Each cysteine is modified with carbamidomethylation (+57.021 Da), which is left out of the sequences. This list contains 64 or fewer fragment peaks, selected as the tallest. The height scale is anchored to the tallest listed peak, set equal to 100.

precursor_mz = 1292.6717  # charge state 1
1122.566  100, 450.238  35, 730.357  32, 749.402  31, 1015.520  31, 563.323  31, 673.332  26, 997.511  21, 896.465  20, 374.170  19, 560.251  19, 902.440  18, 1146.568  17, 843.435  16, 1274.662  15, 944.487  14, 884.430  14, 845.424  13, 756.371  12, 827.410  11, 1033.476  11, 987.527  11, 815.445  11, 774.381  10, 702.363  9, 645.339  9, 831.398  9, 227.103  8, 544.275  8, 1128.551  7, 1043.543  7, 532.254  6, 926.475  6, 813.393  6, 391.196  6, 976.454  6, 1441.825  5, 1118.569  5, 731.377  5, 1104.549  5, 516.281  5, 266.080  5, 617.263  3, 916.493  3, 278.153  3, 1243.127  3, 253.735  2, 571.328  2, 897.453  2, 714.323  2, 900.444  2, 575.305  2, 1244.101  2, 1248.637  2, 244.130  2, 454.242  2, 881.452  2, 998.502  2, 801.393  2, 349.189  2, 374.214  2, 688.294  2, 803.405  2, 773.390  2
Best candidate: GIPEFWLTAMK
Confidence in the match: near certain, 99%
Modified residues: none; Elemental formula: C62H93N13O15S; Theoretical neutral mass: 1291.6635 Da; Precursor mass error: +0.7 ppm; Share of listed intensity explained: 74%; From protein: Nucleosome assembly protein 1-like 1 (NEMVEDRAFT_v1g236778, A7RZK7); Location: 174-184; Protein's organism: Nematostella vectensis; Observed mass: 1291.664 Da; Residues the ladder does not order: G1-I2, P3-E4
Identified fragments:
m/z 1122.566: y9
m/z 450.238: y4
m/z 730.357: b6
m/z 749.402: y6
m/z 1015.520: b9
m/z 563.323: y5
m/z 673.332: int. PEFWL
m/z 997.511: b9-H2O
m/z 896.465: y7
m/z 374.170: int. PEF
m/z 560.251: int. PEFW
m/z 1146.568: b10
m/z 843.435: b7
m/z 1274.662: prec-H2O
m/z 944.487: b8
m/z 987.527: a9
m/z 815.445: a7
m/z 774.381: int. PEFWLT
m/z 702.363: a6
m/z 227.103: int. PE
m/z 544.275: b5
m/z 1128.551: b10-H2O
m/z 926.475: b8-H2O
m/z 1118.569: a10
m/z 1104.549: y9-H2O
m/z 516.281: a5
m/z 916.493: a8
m/z 278.153: y2
m/z 349.189: y3

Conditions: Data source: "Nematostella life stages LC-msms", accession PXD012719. Source organism: Nematostella vectensis. Digested with trypsin. Instrument = Q Exactive. Note that fragments of known charge are reported as if singly charged.